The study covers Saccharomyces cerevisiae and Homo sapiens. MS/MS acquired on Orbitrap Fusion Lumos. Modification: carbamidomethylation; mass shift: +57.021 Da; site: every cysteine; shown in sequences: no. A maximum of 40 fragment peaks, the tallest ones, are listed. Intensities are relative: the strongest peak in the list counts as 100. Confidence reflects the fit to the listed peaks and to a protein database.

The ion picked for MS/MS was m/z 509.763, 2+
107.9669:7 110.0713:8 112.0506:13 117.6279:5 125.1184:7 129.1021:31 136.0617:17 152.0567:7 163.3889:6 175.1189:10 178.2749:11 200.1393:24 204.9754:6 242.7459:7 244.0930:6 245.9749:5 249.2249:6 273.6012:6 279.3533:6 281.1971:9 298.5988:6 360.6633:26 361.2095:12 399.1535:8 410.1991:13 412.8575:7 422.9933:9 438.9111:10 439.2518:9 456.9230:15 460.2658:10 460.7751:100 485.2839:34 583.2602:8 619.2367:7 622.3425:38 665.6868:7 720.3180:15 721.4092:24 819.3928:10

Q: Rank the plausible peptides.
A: AKVHGS(ph)LAR
Chance of being right: 99%

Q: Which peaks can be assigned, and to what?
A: {"y1 +R": 175.12, "y5": 583.26, "y6 +H": 720.32, "y6^2": 360.66, "y7 +V": 819.39, "y7^2": 410.20, "b2 +AK": 200.14, "y5-H3PO4": 485.28, "y6-H3PO4": 622.34, "y7-H3PO4": 721.41, "y7-H3PO4^2": 361.21, "b3-H2O": 281.20, "prec-H3PO4^2": 460.78, "immonium H": 110.07}

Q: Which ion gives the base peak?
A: The ion observed at m/z 460.7751 is prec-H3PO4^2. It represents the whole peptide after loss of phosphoric acid.

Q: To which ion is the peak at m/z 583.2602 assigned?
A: Assignment for m/z 583.2602: y5, i.e. the last 5 residues (GSLAR), charge 1+.

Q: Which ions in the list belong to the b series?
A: b2.